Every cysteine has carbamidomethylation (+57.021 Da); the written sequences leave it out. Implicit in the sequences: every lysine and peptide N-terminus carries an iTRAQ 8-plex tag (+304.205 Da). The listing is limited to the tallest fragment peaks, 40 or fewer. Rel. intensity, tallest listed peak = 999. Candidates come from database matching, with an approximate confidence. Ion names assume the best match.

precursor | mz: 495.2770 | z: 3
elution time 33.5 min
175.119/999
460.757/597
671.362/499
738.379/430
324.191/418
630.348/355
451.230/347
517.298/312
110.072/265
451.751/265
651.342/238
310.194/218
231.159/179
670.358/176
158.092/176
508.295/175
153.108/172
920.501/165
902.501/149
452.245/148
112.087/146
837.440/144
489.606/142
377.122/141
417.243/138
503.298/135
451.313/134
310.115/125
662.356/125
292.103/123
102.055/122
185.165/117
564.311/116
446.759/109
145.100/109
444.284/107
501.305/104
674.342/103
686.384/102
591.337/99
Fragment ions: 175.119 y1, 451.230 y3, 564.311 y4, 651.342 y5, 738.379 y6, 837.440 y7, 231.159 b1++, 324.191 b3++, 417.243 b5++, 920.501 b6, 460.757 b6++, 517.298 b7++, 158.092 y1-NH3, 501.305 b2-NH3, 630.348 b3-NH3, 902.501 b6-H2O, 451.751 b6-H2O++, 452.245 b6-NH3++, 508.295 b7-H2O++, 489.606 p-NH3+++, 102.055 E immonium, 112.087 R-NH3 immonium
Matches:
* RGEVSSIFER (99%)
Calculated mass: 1482.8097 Da
Explained intensity: 67%
Backbone bonds with an ion: 7 of 9
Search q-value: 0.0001
Organism: Penaeus vannamei
Residues whose order the peaks leave open: G2-E3, F8-E9

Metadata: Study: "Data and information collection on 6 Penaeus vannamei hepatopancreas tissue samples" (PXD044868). Species of origin: Penaeus vannamei. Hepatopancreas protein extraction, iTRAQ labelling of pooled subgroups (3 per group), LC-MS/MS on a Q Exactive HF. Conditions of this sample: material: hepatopancreas; treatment: white spot syndrome virus infection; time: 12 h post infection. Protease: trypsin. Mass spectrometer used: Q Exactive HF.